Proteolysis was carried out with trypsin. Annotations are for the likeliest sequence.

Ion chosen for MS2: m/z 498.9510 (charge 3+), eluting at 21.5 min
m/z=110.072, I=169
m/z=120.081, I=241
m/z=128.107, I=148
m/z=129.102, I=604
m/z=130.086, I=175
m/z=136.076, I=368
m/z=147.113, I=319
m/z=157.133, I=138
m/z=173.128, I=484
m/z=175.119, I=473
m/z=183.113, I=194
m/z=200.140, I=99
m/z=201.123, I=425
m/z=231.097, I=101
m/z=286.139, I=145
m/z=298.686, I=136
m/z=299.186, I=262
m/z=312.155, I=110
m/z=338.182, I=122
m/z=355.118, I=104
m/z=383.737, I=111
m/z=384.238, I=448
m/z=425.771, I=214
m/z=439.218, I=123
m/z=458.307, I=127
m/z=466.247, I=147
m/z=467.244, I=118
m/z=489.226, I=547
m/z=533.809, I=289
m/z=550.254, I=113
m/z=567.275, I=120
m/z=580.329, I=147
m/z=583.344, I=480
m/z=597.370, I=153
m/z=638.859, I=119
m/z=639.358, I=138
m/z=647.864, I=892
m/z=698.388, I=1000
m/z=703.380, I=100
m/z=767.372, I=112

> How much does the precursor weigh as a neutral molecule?
First m/z − 1.00728, then × 3: 1493.831 Da.

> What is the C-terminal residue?
R, arginine.

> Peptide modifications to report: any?
No.

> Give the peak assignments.
698.388 -> y12++; 647.864 -> y11++; 173.128 -> a2; 583.344 -> y10++; 175.119 -> y1; 201.123 -> b2; 533.809 -> y9++; 425.771 -> y7++; 183.113 -> b2-H2O; 110.072 -> imm(H); 639.358 -> y11-H2O++ iso1; 458.307 -> y4; 638.859 -> y11-H2O++; 312.155 -> b3-H2O; 231.097 -> internal-TE

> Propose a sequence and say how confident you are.
VTEVTDRHVVIAR (99%)

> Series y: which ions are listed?
y1, y4, y7, y9, y10, y11 and y12.

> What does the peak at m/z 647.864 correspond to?
m/z 647.864 corresponds to y11++, i.e. the last 11 residues (EVTDRHVVIAR), charge 2+.

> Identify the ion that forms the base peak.
The peak at m/z 698.388 belongs to y12++, i.e. the last 12 residues (TEVTDRHVVIAR), charge 2+.

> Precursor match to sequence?
Against the calculated m/z of 498.9511, the error is -0.2 ppm.